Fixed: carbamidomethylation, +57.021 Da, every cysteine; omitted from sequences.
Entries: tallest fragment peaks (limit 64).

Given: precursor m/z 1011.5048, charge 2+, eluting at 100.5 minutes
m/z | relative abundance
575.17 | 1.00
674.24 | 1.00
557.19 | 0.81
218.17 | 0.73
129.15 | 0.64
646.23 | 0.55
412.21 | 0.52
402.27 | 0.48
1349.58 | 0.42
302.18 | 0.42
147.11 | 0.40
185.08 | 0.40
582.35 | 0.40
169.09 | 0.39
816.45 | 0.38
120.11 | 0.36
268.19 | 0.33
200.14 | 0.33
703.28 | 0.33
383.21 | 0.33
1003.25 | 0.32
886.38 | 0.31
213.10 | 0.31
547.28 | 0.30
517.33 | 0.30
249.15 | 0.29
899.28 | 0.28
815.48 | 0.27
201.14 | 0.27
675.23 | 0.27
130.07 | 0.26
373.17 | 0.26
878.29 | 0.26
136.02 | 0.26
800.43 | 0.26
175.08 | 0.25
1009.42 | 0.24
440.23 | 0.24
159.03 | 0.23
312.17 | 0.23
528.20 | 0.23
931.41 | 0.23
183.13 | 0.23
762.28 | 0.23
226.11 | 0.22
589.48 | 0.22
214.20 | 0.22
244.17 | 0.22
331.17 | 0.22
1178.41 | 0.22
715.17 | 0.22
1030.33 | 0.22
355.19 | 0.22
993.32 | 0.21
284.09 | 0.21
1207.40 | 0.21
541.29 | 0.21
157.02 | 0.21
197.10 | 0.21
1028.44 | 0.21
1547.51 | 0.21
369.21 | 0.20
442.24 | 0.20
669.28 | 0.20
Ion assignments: y_1+ at 147.11, y_2+ at 218.17, y_3+ at 331.17, y_4+ at 402.27, y_5+ at 517.33, y_6+ at 703.28, y_7+ at 816.45, y_8+ at 931.41, b_2+ at 169.09, b_3+ at 284.09, b_4+ at 412.21, b_5+ at 575.17, b_6+ at 674.24, b_8+ at 878.29, y_1-H2O+ at 129.15, y_2-H2O+ at 200.14, b_5-H2O+ at 557.19, a_5+ at 547.28, y_11++ or a_6+ at 646.23, imm. F at 120.11, imm. Y at 136.02, imm. W at 159.03, b_6+ isotope at 675.23
Top hit: [Gln->pyro-Glu]-QGDKYVGFNVDLWDAIAK
Chance of being right: 0.99
Other candidates: none close
Mods: cyclisation to pyroglutamate on the N-terminus; Cleavages seen: 14 of 17; Order not shown by the fragments: Q1-G2, G7-F8, N9-V10

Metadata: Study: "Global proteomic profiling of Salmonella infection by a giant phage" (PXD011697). The sample under study is from Salmonella phage SPN3US. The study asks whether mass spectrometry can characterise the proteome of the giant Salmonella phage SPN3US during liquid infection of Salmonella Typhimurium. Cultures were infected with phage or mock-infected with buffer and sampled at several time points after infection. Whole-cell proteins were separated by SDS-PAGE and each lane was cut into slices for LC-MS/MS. Conditions of this sample: material: cells; medium: M9CA medium with glucose. Proteolysis was carried out with trypsin. Data acquired on Orbitrap Fusion Lumos. Fragments were measured at unit resolution, so match them within 0.5 m/z.